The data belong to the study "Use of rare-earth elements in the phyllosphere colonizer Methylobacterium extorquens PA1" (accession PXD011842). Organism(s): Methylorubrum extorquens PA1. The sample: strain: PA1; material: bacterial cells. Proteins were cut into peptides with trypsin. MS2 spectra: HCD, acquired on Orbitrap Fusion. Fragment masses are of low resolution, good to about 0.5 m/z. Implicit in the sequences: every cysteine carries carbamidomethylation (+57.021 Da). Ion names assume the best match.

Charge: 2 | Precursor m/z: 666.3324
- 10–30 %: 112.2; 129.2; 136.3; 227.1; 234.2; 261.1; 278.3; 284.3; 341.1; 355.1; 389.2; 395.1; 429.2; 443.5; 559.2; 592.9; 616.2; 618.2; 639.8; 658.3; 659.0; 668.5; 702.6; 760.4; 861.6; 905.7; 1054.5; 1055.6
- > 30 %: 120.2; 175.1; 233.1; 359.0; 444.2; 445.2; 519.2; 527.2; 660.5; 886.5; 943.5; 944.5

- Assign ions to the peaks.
  175.1: y1
444.2: y4
559.2: y5
660.5: y6
395.1: y7²⁺
886.5: y8
943.5: y9
592.9: y11²⁺
261.1: b2
389.2: b3
1054.5: y10-NH3
429.2: b4-NH3
233.1: a2
658.3: p-NH3²⁺
445.2: y4 iso1
944.5: y9 iso1

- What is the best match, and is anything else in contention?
  FLQGPETDPATR
Chance of being right: 0.99

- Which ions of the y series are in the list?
  y1, y4, y5, y6, y7, y8, y9 and y11.